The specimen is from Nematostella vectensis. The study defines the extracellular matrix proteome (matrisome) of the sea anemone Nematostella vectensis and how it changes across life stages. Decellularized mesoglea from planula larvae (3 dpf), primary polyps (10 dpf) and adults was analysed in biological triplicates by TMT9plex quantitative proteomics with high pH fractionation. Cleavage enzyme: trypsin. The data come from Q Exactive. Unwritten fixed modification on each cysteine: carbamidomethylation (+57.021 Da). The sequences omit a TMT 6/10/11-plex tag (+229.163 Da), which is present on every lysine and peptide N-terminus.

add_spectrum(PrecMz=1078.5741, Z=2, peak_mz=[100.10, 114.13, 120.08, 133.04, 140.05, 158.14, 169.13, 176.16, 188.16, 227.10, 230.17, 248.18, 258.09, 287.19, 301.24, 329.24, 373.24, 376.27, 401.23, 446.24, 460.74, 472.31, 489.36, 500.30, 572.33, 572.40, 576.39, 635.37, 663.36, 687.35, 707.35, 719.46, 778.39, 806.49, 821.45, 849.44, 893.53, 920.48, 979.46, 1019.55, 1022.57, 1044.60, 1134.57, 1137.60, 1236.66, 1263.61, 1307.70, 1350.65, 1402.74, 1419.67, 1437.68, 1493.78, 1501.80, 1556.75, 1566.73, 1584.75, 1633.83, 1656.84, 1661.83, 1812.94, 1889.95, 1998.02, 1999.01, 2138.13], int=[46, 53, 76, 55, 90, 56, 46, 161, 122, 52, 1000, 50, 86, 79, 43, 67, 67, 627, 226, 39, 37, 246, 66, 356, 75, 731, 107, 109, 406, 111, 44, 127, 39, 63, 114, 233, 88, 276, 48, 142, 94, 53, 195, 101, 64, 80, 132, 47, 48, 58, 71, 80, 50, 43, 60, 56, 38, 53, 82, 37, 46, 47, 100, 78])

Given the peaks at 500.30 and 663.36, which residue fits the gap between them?
Taking the difference yields 163.06, in agreement with tyrosine (Y), residue mass 163.06.

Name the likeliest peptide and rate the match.
GNVYWAVDESSFPVK
Confidence: 99%

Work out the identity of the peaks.
120.08,imm(F)
230.17,whole tag
287.19,b1
373.24,a2
376.27,y1
401.23,b2
472.31,a3
500.30,b3
572.40,y3
635.37,a4
663.36,b4
719.46,y4
806.49,y5
821.45,a5
849.44,b5
893.53,y6
920.48,b6
1019.55,b7
1022.57,y7
1134.57,b8
1137.60,y8
1236.66,y9
1263.61,b9
1307.70,y10
1350.65,b10
1419.67,b11-H2O
1437.68,b11
1493.78,y11
1556.75,a12
1566.73,b12-H2O
1584.75,b12
1656.84,y12

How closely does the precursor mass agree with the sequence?
Expected m/z 1078.5751; deviation -0.9 ppm.

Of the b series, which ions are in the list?
b1, b2, b3, b4, b5, b6, b7, b8, b9, b10, b11 and b12.

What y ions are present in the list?
y1, y3, y4, y5, y6, y7, y8, y9, y10, y11 and y12.

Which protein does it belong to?
Peptidase metallopeptidase domain-containing protein (NEMVEDRAFT_v1g32224, A7RJ23), residues 469 to 483.